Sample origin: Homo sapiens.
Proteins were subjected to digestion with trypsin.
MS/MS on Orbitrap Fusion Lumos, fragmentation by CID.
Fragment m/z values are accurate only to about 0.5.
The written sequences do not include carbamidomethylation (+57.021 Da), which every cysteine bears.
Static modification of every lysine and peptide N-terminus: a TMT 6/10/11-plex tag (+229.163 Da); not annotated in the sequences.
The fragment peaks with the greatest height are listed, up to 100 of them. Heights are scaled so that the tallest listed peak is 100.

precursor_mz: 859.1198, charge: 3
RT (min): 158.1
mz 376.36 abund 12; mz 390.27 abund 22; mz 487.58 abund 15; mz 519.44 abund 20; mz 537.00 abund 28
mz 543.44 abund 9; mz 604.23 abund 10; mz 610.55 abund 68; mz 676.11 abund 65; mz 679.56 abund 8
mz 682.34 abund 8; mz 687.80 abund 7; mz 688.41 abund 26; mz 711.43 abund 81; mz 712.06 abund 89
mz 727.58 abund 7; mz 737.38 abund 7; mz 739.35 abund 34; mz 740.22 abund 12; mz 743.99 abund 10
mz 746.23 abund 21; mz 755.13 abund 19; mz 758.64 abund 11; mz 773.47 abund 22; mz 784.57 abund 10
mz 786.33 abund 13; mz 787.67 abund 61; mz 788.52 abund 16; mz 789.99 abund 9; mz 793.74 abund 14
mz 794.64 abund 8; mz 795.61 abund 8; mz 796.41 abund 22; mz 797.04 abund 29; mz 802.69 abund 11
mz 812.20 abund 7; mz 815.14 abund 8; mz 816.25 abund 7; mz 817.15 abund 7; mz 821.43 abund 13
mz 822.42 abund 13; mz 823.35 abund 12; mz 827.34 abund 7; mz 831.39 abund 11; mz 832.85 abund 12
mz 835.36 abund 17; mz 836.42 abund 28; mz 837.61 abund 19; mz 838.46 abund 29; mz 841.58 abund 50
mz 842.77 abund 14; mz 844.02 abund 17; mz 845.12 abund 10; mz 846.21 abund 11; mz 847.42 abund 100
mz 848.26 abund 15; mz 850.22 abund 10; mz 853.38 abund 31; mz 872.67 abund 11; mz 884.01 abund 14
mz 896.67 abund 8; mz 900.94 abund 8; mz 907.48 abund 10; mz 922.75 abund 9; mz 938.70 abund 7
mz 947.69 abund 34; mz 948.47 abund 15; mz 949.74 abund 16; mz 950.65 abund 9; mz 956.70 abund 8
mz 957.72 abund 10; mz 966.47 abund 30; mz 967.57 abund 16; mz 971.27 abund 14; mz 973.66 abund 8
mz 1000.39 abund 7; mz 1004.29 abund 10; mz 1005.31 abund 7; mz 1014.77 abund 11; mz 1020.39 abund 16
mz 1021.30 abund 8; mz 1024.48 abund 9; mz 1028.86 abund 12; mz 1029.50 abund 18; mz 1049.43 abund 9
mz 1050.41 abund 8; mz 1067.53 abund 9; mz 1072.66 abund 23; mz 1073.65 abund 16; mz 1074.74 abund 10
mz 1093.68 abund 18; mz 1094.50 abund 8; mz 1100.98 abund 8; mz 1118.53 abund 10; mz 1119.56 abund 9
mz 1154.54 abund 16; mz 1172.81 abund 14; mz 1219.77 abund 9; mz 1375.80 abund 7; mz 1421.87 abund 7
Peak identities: 390.27 = y4+ | 682.34 = y6+ +YE | 739.35 = y7+ +G | 853.38 = y8+ +N | 966.47 = y9+ +I | 1067.53 = y10+ +T | 1154.54 = y11+ +S | 543.44 = b3+ +SLL | 973.66 = b7+ | 1072.66 = b8+ +V | 1219.77 = b9+ +F | 610.55 = b9++ | 676.11 = b10++ +M | 1421.87 = b11+ +A | 711.43 = b11++ | 755.13 = b12++ +S | 947.69 = b16++ | 1093.68 = b18++ +YE | 1172.81 = b20++ +GT | 835.36 = y8-H2O+ | 938.70 = b16-H2O++ | 740.22 = y7+ isotope | 967.57 = y9+ isotope
What it could be:
  SLLGPYLVFMASTINGYEGTGR (99%)
Modifications: only the fixed ones
Calculated monoisotopic mass: 2574.3355 Da
Precursor mass error: +0.8 ppm
Intensity explained: 32%
Protein's organism: Homo sapiens
Measured neutral mass: 2574.338 Da
Stretches of unproven order: S1-L3, G4-L7, Y17-E18, G19-T20, G21-R22